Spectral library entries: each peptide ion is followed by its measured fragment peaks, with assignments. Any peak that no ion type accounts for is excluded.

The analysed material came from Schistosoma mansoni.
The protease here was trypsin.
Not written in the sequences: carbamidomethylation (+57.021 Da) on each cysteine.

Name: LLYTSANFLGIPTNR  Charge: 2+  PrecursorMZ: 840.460
120.08/0.10 "imm F";
136.08/0.30 "imm Y";
175.12/0.09 "y1";
199.11/0.02 "int PT";
199.18/0.25 "a2";
227.18/0.18 "b2";
237.12/0.02 "int YT-CO";
265.12/0.07 "int YT";
390.24/0.02 "b3";
470.24/0.14 "y4-NH3";
487.26/1.00 "y4";
600.34/0.08 "y5";
657.37/0.43 "y6";
770.45/0.32 "y7";
910.47/0.03 "b8";
917.52/0.19 "y8";
1031.56/0.37 "y9";
1102.60/0.24 "y10";
1172.61/0.02 "y11-NH3";
1189.63/0.38 "y11";
1290.68/0.33 "y12";
1453.74/0.28 "y13"
Probability: 0.99

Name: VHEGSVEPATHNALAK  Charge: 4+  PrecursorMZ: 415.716
129.10/0.63 "y1-H2O";
130.09/0.46 "y1-NH3";
147.11/0.53 "y1";
200.14/0.11 "y2-H2O";
209.14/0.08 "a2";
218.15/0.45 "y2";
237.13/0.90 "b2";
310.15/0.07 "int ATH";
366.18/0.38 "b3";
402.27/0.12 "y4";
423.20/0.08 "b4";
461.76/0.09 "y9++";
482.24/0.08 "a5";
492.22/1.00 "b5-H2O";
510.23/0.68 "b5";
516.32/0.25 "y5";
581.31/0.15 "a6";
591.29/0.61 "b6-H2O";
609.30/0.65 "b6";
653.37/0.31 "y6";
754.42/0.39 "y7";
825.46/0.32 "y8"
Probability: 0.99

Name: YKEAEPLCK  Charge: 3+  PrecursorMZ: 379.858
84.04/0.56 "imm E-H2O";
84.08/0.92 "imm K-NH3";
86.10/0.53 "imm L/I";
102.06/0.51 "imm E";
129.10/0.82 "y1-H2O";
130.09/0.14 "y1-NH3";
133.04/0.13 "imm C(cam)";
136.08/0.99 "imm Y";
147.11/0.23 "y1";
183.15/0.19 "int PL-CO";
211.14/0.17 "int PL";
240.13/0.15 "int KE-H2O";
258.15/0.03 "int KE";
274.12/0.13 "int LC";
275.14/0.07 "b2-NH3";
289.13/0.15 "y2-H2O";
290.12/0.11 "y2-NH3";
292.16/0.13 "b2";
307.14/1.00 "y2";
311.17/0.04 "int KEA-H2O";
329.18/0.07 "int KEA";
371.18/0.20 "int PLC";
403.20/0.12 "b3-H2O";
420.23/0.55 "y3";
421.21/0.09 "b3";
458.22/0.14 "int KEAE";
492.25/0.12 "b4";
517.28/0.84 "y4";
621.29/0.06 "b5";
628.31/0.13 "y5-H2O"
Probability: 0.99

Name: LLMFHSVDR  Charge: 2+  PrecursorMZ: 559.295
86.10/1.00 "imm L/I";
110.07/0.34 "imm H";
120.08/0.34 "imm F";
175.12/0.24 "y1";
199.18/0.14 "a2";
225.10/0.03 "int HS";
227.17/0.10 "b2";
476.25/0.10 "y4";
595.29/0.03 "y5-H2O";
613.30/0.16 "y5";
760.37/0.08 "y6";
891.41/0.08 "y7"
Probability: 0.99

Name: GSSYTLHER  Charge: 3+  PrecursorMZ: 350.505
74.06/0.09 "imm T";
84.04/0.12 "imm E-H2O";
86.10/0.48 "imm L/I";
110.07/0.38 "imm H";
112.09/0.05 "imm R-NH3";
117.07/0.44 "a2";
127.05/0.04 "b2-H2O";
136.08/0.56 "imm Y";
145.06/0.22 "b2";
158.09/0.02 "y1-NH3";
175.12/0.35 "y1";
221.11/0.06 "y3++";
223.11/1.00 "int SY-CO";
237.12/0.09 "int YT-CO";
247.11/0.03 "int YT-H2O";
251.10/0.12 "int SY";
251.15/0.06 "int LH";
265.12/0.02 "int YT";
267.11/0.06 "int HE";
277.66/0.03 "y4++";
286.15/0.02 "y2-H2O";
287.14/0.02 "y2-NH3";
304.16/0.31 "y2";
328.18/0.03 "y5++";
334.14/0.08 "int SYT-H2O";
334.19/0.02 "int TLH-H2O";
352.15/0.04 "int SYT";
352.20/0.05 "int TLH";
424.19/0.08 "y3-NH3";
441.22/0.94 "y3";
554.30/0.68 "y4";
637.34/0.03 "y5-H2O";
638.33/0.04 "y5-NH3";
655.35/1.00 "y5";
818.42/0.06 "y6"
Probability: 0.99